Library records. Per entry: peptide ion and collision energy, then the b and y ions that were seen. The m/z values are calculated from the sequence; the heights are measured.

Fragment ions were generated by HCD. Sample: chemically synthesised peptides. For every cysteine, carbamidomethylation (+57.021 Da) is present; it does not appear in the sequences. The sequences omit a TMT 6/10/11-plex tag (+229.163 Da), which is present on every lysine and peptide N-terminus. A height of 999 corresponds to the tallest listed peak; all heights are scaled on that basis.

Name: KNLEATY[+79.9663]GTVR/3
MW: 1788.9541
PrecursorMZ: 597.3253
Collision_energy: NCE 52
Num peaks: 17
175.119 999 y1
274.187 200 y2
294.218 130 b1++
351.239 360 b2++
407.781 190 b3++
432.257 90 y4
472.302 619 b4++
507.821 240 b5++
558.345 110 b6++
587.428 60 b1
675.286 30 y5
701.471 60 b2
776.334 10 y6
814.555 20 b3
847.371 50 y7
943.598 30 b4
1014.635 10 b5

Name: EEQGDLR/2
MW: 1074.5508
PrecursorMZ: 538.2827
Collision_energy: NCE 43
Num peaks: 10
175.119 400 y1
288.203 999 y2
359.213 80 b1
460.251 60 y4
488.255 160 b2
588.310 70 y5
616.314 50 b3
673.335 50 b4
717.353 70 y6
788.362 480 b5

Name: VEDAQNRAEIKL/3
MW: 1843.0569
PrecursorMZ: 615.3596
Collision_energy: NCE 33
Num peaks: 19
329.239 100 b1
458.281 80 b2
479.816 20 y6++
489.360 160 y2
521.778 140 b7++
536.837 20 y7++
557.296 20 b8++
573.308 729 b3
600.867 10 y8++
602.444 150 y3
621.817 120 b9++
636.385 999 y9++
644.345 90 b4
693.899 60 y10++
731.486 60 y4
758.420 70 y11++
772.404 60 b5
802.524 90 y5
886.447 20 b6

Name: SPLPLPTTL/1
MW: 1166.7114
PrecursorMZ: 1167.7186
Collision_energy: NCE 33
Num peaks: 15
233.150 40 y2
317.202 330 b1
334.197 10 y3
414.255 40 b2
431.250 440 y4
527.339 999 b3
544.334 30 y5
624.392 140 b4
641.387 250 y6
737.476 869 b5
754.471 30 y7
834.529 10 b6
851.524 130 y8
935.576 60 b7
1036.624 50 b8

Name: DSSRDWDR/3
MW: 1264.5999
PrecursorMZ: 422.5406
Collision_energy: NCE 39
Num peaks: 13
175.119 999 y1
290.146 120 y2
338.185 120 b4++
345.197 260 b1
395.698 320 b5++
417.696 30 y6++
432.229 160 b2
461.212 350 y7++
476.225 290 y3
488.738 50 b6++
519.261 110 b3
546.251 330 b7++
591.252 170 y4

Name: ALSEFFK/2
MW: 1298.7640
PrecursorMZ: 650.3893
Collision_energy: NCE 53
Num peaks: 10
301.207 999 b1
376.276 220 y1
414.291 360 b2
501.323 270 b3
523.344 110 y2
630.366 220 b4
670.413 40 y3
777.434 30 b5
799.455 10 y4
886.487 10 y5

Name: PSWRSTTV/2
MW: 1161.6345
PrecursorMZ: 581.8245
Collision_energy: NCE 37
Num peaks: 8
118.086 333 y1
219.134 666 y2
378.721 999 b4++
414.255 333 b2
422.237 166 b5++
472.761 333 b6++
523.285 500 b7++
600.334 666 b3

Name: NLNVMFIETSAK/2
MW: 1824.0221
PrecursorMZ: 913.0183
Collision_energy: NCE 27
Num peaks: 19
344.213 519 b1
376.276 749 y1
447.313 410 y2
457.297 589 b2
534.345 400 y3
571.340 659 b3
635.393 589 y4
670.409 999 b4
764.435 659 y5
801.449 759 b5
877.519 559 y6
948.517 629 b6
1024.588 629 y7
1061.602 470 b7
1155.628 689 y8
1190.644 280 b8
1254.697 180 y9
1449.761 60 b11
1481.823 130 y11